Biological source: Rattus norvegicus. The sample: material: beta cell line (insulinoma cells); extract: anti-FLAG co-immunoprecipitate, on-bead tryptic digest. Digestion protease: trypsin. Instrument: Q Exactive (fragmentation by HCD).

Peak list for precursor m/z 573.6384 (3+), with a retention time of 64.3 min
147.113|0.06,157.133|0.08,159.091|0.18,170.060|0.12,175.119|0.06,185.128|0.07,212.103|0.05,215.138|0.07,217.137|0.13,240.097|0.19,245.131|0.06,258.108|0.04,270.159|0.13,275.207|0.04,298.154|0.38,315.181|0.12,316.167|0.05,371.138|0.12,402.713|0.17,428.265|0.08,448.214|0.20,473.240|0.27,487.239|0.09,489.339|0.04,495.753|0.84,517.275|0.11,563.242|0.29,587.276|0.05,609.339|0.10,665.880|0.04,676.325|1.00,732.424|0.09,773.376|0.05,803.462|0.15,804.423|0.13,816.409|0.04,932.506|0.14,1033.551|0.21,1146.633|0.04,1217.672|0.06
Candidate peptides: {"EQMIALTEANETLKK": "secure"}
Modifications: none
Chemical formula: C73H127N19O26S
Theoretical neutral mass: 1717.8920 Da
Mass error: +0.8 ppm
Share of listed intensity explained: 24%
Backbone bonds with an ion: 11 of 14
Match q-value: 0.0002
From protein: Golgin A3 (Golga3, D3ZLD5)
Protein positions: 940-954
Species: Rattus norvegicus
Precursor neutral mass: 1717.893 Da
Residues the ladder does not order: E1-Q2, N10-E11, T12-L13
Peak assignments:
147.113|0.06 = y1,157.133|0.08 = unknown,159.091|0.18 = unknown,170.060|0.12 = unknown,175.119|0.06 = unknown,185.128|0.07 = unknown,212.103|0.05 = unknown,215.138|0.07 = unknown,217.137|0.13 = unknown,240.097|0.19 = b2-H2O,245.131|0.06 = unknown,258.108|0.04 = b2,270.159|0.13 = unknown,275.207|0.04 = y2,298.154|0.38 = unknown,315.181|0.12 = unknown,316.167|0.05 = MIA internal,371.138|0.12 = b3-H2O,402.713|0.17 = unknown,428.265|0.08 = unknown,448.214|0.20 = unknown,473.240|0.27 = unknown,487.239|0.09 = unknown,489.339|0.04 = y4,495.753|0.84 = unknown,517.275|0.11 = y9++,563.242|0.29 = unknown,587.276|0.05 = unknown,609.339|0.10 = y11++,665.880|0.04 = y12++,676.325|1.00 = unknown,732.424|0.09 = y6,773.376|0.05 = unknown,803.462|0.15 = y7,804.423|0.13 = unknown,816.409|0.04 = unknown,932.506|0.14 = y8,1033.551|0.21 = y9,1146.633|0.04 = y10,1217.672|0.06 = y11